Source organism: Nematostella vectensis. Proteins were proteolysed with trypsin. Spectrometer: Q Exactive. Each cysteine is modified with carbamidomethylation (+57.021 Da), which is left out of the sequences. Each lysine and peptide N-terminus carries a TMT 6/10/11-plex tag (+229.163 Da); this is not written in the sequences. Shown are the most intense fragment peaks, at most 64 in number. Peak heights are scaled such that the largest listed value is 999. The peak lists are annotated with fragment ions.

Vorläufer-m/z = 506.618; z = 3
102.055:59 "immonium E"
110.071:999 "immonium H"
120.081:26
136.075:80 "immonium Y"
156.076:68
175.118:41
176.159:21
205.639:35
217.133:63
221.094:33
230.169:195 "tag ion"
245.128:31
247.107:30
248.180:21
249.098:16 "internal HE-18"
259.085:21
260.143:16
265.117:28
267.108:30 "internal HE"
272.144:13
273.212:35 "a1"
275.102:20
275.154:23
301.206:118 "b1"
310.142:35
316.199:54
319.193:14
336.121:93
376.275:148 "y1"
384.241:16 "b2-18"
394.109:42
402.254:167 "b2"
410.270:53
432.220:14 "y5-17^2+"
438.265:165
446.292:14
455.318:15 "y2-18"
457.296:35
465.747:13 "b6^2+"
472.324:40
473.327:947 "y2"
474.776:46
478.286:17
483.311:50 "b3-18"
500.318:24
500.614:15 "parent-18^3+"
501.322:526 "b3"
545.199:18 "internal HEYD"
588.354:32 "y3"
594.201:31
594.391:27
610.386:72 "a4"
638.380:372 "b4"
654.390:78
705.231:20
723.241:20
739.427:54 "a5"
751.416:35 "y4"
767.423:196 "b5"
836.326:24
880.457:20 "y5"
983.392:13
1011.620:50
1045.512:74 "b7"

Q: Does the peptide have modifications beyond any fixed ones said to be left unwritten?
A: Modifications to report: none.

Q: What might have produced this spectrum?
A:
  ATVHEYDPK [near certain]

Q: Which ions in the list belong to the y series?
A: y1, y2, y3, y4 and y5.